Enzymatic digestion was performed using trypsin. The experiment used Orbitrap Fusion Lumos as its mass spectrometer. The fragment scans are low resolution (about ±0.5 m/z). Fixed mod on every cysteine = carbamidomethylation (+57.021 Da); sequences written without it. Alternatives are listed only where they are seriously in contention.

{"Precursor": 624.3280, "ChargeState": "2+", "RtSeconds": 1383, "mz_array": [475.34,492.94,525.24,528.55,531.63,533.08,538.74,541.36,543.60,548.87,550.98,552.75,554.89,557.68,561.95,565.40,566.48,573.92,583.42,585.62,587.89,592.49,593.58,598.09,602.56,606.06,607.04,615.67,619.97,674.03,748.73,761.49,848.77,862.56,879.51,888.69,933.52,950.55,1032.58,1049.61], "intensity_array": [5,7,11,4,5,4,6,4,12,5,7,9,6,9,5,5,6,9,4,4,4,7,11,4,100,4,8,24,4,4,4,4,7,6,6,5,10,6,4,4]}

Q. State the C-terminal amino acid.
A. Arginine, written R.

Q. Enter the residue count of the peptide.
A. 11 residues.

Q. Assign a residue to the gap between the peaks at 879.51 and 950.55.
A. Gap: 71.04 | Match: alanine (A) | Residue mass: 71.04

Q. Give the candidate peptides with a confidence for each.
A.
1. TPVATGENRFR: 99%

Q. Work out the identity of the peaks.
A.
mz,ion
592.49,y4
879.51,y7
950.55,y8
1049.61,y9
525.24,y9(2+)
573.92,y10(2+)
761.49,y6-NH3
862.56,y7-NH3
933.52,y8-NH3
1032.58,y9-NH3
615.67,prec-H2O(2+)